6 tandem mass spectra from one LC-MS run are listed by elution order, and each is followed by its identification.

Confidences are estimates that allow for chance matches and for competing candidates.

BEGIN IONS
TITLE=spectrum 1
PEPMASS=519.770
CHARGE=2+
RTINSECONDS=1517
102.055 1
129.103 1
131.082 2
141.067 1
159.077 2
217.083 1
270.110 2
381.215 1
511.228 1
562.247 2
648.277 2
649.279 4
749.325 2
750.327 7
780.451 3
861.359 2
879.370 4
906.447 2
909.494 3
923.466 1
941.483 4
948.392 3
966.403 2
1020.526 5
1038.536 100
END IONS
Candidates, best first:
1. EERRSPPAP: 90%
Modifications: none
Matched intensity: 71%
Ions assigned: 102.055 -> a_1, 381.215 -> y_4, 780.451 -> y_7, 906.447 -> b_8-NH3, 909.494 -> y_8, 923.466 -> b_8, 1038.536 -> precursor

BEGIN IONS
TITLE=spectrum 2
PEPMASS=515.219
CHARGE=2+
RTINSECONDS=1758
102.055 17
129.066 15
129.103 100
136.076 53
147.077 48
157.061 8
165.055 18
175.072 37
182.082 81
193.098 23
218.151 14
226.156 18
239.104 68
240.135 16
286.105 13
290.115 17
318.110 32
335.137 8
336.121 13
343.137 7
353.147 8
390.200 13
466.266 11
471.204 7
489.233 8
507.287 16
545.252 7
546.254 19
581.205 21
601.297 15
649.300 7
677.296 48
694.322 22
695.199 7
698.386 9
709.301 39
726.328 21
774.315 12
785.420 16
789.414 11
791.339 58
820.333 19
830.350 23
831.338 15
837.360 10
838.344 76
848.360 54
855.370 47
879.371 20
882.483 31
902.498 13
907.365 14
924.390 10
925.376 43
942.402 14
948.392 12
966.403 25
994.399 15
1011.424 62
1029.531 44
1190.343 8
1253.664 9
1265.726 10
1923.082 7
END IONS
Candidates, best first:
1. SSEKGGMNGY: 99%
Modifications: none
Matched intensity: 56%
Ions assigned: 102.055 -> E immonium, 136.076 -> Y immonium, 147.077 -> a_2, 157.061 -> b_2-H2O, 175.072 -> b_2, 182.082 -> y_1, 239.104 -> y_2, 286.105 -> b_3-H2O, 335.137 -> y_3-H2O, 336.121 -> y_3-NH3, 353.147 -> y_3, 489.233 -> b_5, 546.254 -> b_6, 581.205 -> y_6-NH3, 649.300 -> a_7, 677.296 -> b_7, 709.301 -> y_7-NH3, 726.328 -> y_7, 774.315 -> b_8-NH3, 791.339 -> b_8, 830.350 -> b_9-H2O, 831.338 -> b_9-NH3, 837.360 -> y_8-H2O, 838.344 -> y_8-NH3, 848.360 -> b_9, 855.370 -> y_8, 924.390 -> y_9-H2O, 925.376 -> y_9-NH3, 942.402 -> y_9
Apparently also in the isolation window: KLDNQVSKV [z=2] - 698.386 -> b_6, 785.420 -> b_7, 789.414 -> y_7, 902.498 -> y_8

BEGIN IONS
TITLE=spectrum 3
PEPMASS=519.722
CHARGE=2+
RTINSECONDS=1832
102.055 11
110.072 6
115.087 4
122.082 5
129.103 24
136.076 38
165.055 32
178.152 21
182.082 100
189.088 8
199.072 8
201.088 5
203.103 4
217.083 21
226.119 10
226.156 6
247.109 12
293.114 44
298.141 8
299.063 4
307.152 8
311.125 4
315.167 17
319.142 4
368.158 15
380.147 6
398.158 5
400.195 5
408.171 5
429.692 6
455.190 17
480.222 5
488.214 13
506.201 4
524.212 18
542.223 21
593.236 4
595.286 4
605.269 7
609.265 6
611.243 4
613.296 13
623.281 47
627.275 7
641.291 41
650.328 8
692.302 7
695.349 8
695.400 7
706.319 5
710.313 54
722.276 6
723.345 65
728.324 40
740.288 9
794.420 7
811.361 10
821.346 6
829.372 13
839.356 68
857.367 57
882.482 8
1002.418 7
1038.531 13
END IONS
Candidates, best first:
1. TEHSSVSEY: 99%
Modifications: none
Matched intensity: 62%
Ions assigned: 102.055 -> E immonium, 110.072 -> H immonium, 136.076 -> Y immonium, 182.082 -> y_1, 189.088 -> int(SE-CO), 199.072 -> int(SE-H2O), 203.103 -> a_2, 217.083 -> int(SE), 293.114 -> y_2-H2O, 311.125 -> y_2, 368.158 -> b_3, 380.147 -> y_3-H2O, 398.158 -> y_3, 455.190 -> b_4, 524.212 -> b_5-H2O, 542.223 -> b_5, 613.296 -> a_6, 623.281 -> b_6-H2O, 641.291 -> b_6, 710.313 -> b_7-H2O, 728.324 -> b_7, 829.372 -> a_8, 839.356 -> b_8-H2O, 857.367 -> b_8

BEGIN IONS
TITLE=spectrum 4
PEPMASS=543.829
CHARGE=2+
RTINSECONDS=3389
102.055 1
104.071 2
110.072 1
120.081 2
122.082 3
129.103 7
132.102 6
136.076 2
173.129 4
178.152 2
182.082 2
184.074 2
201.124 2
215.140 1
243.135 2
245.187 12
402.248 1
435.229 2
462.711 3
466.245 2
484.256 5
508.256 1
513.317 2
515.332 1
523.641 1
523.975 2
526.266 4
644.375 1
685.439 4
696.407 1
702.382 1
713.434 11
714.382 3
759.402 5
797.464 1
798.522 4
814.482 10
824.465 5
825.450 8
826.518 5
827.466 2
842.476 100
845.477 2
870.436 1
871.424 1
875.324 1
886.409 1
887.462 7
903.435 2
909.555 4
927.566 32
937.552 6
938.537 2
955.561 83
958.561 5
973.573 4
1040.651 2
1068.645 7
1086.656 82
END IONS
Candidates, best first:
1. KLRDSLELL: 99%
Modifications: none
Matched intensity: 79%
Ions assigned: 102.055 -> E immonium, 132.102 -> y_1, 215.140 -> int(LE-CO), 243.135 -> int(LE), 245.187 -> y_2, 513.317 -> b_4, 685.439 -> a_6, 696.407 -> b_6-NH3, 713.434 -> b_6, 814.482 -> a_7, 824.465 -> b_7-H2O, 825.450 -> b_7-NH3, 827.466 -> y_7-H2O, 842.476 -> b_7, 845.477 -> y_7, 927.566 -> a_8, 937.552 -> b_8-H2O, 938.537 -> b_8-NH3, 955.561 -> b_8, 958.561 -> y_8, 1086.656 -> precursor
Apparently also in the isolation window: SLQDEIQRV [z=2] - 201.124 -> b_2, 402.248 -> y_3, 515.332 -> y_4, 644.375 -> y_5, 759.402 -> y_6, 887.462 -> y_7

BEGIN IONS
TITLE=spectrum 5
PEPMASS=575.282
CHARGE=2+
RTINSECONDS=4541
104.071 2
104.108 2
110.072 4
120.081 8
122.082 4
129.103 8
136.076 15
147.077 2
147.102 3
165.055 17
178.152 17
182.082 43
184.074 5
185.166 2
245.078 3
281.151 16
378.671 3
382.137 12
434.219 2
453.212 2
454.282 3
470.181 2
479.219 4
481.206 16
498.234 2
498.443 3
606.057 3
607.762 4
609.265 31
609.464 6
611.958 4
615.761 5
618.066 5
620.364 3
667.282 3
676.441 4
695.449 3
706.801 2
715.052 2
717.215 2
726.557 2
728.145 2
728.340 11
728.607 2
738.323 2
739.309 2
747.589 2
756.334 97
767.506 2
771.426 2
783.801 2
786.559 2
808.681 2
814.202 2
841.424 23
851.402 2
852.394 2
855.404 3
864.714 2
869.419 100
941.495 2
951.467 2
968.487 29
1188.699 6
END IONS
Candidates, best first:
1. DEHVQFLVY: 99%
Modifications: none
Matched intensity: 73%
Ions assigned: 110.072 -> H immonium, 120.081 -> F immonium, 136.076 -> Y immonium, 182.082 -> y_1, 245.078 -> b_2, 281.151 -> y_2, 378.671 -> b_6^2, 382.137 -> b_3, 453.212 -> a_4, 481.206 -> b_4, 609.265 -> b_5, 728.340 -> a_6, 738.323 -> b_6-H2O, 739.309 -> b_6-NH3, 756.334 -> b_6, 841.424 -> a_7, 851.402 -> b_7-H2O, 852.394 -> b_7-NH3, 869.419 -> b_7, 951.467 -> b_8-NH3, 968.487 -> b_8

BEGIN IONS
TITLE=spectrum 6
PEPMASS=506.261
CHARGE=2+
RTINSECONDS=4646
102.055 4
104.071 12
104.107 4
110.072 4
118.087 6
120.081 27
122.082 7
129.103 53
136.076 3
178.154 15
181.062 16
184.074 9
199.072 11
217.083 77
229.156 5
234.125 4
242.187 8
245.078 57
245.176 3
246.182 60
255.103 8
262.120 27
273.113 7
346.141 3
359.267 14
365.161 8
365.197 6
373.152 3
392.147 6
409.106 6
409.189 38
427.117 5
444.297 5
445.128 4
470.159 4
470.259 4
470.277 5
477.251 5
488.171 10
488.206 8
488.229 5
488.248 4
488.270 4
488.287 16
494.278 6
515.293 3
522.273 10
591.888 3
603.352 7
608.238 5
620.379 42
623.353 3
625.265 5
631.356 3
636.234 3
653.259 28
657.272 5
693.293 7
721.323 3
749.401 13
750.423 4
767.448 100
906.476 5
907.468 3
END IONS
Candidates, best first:
1. DEFNFIKV: 99%
Modifications: none
Matched intensity: 63%
Ions assigned: 102.055 -> E immonium, 118.087 -> y_1, 120.081 -> F immonium, 217.083 -> a_2, 229.156 -> y_2-NH3, 234.125 -> int(FN-CO), 242.187 -> int(IK), 245.078 -> b_2, 246.182 -> y_2, 262.120 -> int(FN), 359.267 -> y_3, 392.147 -> b_3, 409.189 -> int(FNF), 522.273 -> int(FNFI), 603.352 -> y_5-NH3, 620.379 -> y_5, 625.265 -> a_5, 636.234 -> b_5-NH3, 653.259 -> b_5, 750.423 -> y_6-NH3, 767.448 -> y_6

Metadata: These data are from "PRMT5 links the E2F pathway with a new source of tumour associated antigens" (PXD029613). Organism(s): Homo sapiens. Sample details: strain: HCT116; material: colon cancer cells. Enzyme field: none; sample not digested. Mass spectrometer: Orbitrap Fusion Lumos.